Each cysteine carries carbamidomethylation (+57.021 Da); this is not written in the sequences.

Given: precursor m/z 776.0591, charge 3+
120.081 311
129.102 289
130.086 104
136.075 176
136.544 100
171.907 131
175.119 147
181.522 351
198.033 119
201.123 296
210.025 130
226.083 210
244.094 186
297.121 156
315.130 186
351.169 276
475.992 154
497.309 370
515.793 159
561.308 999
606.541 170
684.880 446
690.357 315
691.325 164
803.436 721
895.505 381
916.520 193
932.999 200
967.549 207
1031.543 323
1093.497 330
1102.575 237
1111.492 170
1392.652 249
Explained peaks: 120.081 -> Imm-F; 129.102 -> y1-H2O; 130.086 -> y1-NH3; 136.075 -> Imm-Y; 226.083 -> b2-H2O; 244.094 -> b2; 297.121 -> b3-H2O; 315.130 -> b3; 351.169 -> y3; 497.309 -> y5-CH4SO; 561.308 -> y5; 690.357 -> y6; 803.436 -> y7; 916.520 -> y8; 932.999 -> y17(2+); 967.549 -> y9-CH4SO; 1031.543 -> y9; 1093.497 -> b10-H2O; 1102.575 -> y10; 1111.492 -> b10; 1392.652 -> b13-H2O
Sequence: ENAFSYDKGVLADILEPIM[+15.9949]GK, 0.99
Modified residues: oxidation on M19
Formula: C104H164N24O34S
Precursor error: -0.3 ppm
Explained intensity: 69%
Backbone bonds with an ion: 11 of 20
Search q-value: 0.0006
From protein: Cytochrome P450 97B1, chloroplastic (CYP97B1, Q43078)
Protein positions: 142-162
Organism: Pisum sativum
Residues whose order the peaks leave open: E1-N2, S5-V10, P17-I18, M19-K21

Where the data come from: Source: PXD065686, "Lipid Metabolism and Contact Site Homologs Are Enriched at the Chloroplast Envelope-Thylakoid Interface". The sample was sourced from Lathyrus oleraceus. The peptides result from digestion with trypsin. Spectra from Orbitrap Eclipse.